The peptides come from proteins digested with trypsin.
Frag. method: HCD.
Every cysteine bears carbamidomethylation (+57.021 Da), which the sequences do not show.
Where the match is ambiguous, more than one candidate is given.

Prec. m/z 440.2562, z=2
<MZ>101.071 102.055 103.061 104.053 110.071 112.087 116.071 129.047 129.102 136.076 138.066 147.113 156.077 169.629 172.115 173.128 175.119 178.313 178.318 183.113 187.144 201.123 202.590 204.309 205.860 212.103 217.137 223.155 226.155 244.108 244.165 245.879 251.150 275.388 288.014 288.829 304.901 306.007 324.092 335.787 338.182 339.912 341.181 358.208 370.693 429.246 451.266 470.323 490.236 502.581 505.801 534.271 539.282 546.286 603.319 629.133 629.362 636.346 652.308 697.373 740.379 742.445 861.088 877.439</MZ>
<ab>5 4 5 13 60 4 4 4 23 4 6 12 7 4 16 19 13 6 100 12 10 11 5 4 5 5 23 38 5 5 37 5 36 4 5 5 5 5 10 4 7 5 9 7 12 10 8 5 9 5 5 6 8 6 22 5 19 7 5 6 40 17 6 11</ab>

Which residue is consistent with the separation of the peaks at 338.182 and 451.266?
The separation is 113.084, consistent with leucine or isoleucine (L/I) at residue mass 113.084.

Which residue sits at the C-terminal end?
Lysine, i.e. K.

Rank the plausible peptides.
HLSIANPK (99%)

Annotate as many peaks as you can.
110.071 = Imm-H; 223.155 = a_2; 244.165 = y_2; 251.150 = b_2; 129.102 = y_1-H2O; 629.362 = y_6; 742.445 = y_7; 147.113 = y_1; 429.246 = y_4; 341.181 = y_3-NH3; 451.266 = b_4; 358.208 = y_3; 636.346 = b_6; 338.182 = b_3; 226.155 = y_2-H2O

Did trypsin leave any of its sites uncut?
It has none.

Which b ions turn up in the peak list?
b2, b3, b4 and b6.